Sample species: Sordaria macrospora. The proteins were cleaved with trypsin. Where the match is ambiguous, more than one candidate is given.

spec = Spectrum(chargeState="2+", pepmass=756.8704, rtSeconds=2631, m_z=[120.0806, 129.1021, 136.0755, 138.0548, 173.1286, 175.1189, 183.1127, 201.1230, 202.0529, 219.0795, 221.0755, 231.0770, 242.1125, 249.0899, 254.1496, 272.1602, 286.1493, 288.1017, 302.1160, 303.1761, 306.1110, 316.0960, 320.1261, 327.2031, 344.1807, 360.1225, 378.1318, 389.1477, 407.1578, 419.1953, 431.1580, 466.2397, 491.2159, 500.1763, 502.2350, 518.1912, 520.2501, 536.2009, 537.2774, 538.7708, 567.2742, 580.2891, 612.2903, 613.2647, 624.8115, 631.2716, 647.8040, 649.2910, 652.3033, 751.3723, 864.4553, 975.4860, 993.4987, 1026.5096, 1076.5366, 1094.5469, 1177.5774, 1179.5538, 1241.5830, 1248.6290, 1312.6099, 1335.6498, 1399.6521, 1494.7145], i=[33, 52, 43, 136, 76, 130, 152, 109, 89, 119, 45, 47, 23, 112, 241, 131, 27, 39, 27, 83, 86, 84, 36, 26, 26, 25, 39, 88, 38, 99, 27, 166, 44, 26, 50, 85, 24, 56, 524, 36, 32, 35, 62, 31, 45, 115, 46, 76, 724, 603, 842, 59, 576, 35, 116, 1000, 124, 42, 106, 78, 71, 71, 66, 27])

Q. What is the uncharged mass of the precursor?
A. 1511.726 Da, where the mass equals 2 times (m/z − 1.00728).

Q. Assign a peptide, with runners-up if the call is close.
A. {"ISAM[+15.9949]TELVDAYQR": "99%"}

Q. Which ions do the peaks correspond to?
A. 1094.55 is y9, 864.46 is y7, 652.30 is y5, 751.37 is y6, 993.50 is y8, 537.28 is y4, 254.15 is b3-H2O, 466.24 is y3, 183.11 is b2-H2O, 272.16 is b3, 175.12 is y1, 1177.58 is y10-CH4SO, 219.08 is int(AM[+15.9949]), 1076.54 is y9-H2O, 631.27 is b6-H2O, 249.09 is int(M[+15.9949]T), 201.12 is b2, 1241.58 is y10, 419.20 is b4, 306.11 is int(SAM[+15.9949]), 303.18 is y2, 649.29 is b6, 173.13 is a2, 1335.65 is y12-CH4SO, 1312.61 is y11, 1399.65 is y12, 612.29 is y10-H2O²⁺, 975.49 is y8-H2O, 502.24 is b5-H2O, 647.80 is y11-H2O²⁺, 491.22 is int(M[+15.9949]TEL), 136.08 is Y immonium, 288.10 is int(SAM[+15.9949]-H2O), 378.13 is int(M[+15.9949]TE), 407.16 is int(SAM[+15.9949]T), 538.77 is y9-H2O²⁺, 320.13 is int(AM[+15.9949]T), 286.15 is y2-NH3, 302.12 is int(AM[+15.9949]T-H2O), 344.18 is int(TEL), 360.12 is int(M[+15.9949]TE-H2O)

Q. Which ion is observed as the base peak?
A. Ion: y9. m/z: 1094.5469. Corresponds to the last 9 residues (TELVDAYQR), charge 1+.